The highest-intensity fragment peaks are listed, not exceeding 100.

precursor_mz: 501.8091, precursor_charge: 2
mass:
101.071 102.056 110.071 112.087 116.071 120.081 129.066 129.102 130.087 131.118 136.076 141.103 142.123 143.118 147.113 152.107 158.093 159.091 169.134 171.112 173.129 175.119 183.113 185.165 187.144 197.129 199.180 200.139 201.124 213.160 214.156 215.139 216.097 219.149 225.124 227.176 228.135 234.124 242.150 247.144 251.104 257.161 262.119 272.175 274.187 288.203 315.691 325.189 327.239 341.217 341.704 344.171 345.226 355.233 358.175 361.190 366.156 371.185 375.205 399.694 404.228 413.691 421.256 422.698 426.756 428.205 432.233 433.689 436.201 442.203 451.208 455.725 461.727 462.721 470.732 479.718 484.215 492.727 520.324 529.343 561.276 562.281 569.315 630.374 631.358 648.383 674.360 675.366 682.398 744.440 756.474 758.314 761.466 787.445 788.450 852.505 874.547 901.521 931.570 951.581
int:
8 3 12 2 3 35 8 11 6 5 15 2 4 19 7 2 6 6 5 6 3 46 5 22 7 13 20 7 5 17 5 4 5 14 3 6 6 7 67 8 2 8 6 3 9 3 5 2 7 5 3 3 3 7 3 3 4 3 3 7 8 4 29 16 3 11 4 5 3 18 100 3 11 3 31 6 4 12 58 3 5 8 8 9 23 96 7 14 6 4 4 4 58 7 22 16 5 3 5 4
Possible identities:
* AGLLQVFVR, probability 99%
PTMs: none; Chemical formula: C47H79N13O11; Precursor error: +1.4 ppm; Matched intensity: 50%
Fragment annotation: a2 = 101.07, immonium R-17 = 112.09, immonium F = 120.08, b2 = 129.07, internal GL-28 = 143.12, y1-17 = 158.09, internal GL = 171.11, y1 = 175.12, internal LL-28 = 199.18, internal QV-28 = 200.14, a3 = 214.16, internal VF-28 = 219.15, internal LL = 227.18, internal QV = 228.14, b3 = 242.15, internal VF = 247.14, y2-17 = 257.16, y2 = 274.19, a4 = 327.24, internal LQV = 341.22, b4 = 355.23, internal QVF = 375.21, y3-17 = 404.23, y3 = 421.26, y4 = 520.32, y5-17 = 631.36, y5 = 648.38, y6-17 = 744.44, y6 = 761.47, y7 = 874.55, y8 = 931.57

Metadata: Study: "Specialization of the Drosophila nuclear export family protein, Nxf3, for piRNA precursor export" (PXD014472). The sample was obtained from Drosophila melanogaster. Ovaries from about 100 w1118 flies lysed in RIPA buffer, Nxf3 immunoprecipitated with an antibody on protein A/G magnetic beads, trypsin-digested on beads, analysed on a Q Exactive HF and searched with SequestHT in Proteome Discoverer 2.2. Recorded for this sample: strain: w1118; material: ovary; genotype: wild type (control); time: 3-5 days old; treatment: Nxf3 immunoprecipitation; extract: anti-Nxf3 immunoprecipitate, on-bead trypsin digest. enzyme=trypsin. Which instrument and fragmentation? Q Exactive HF and HCD.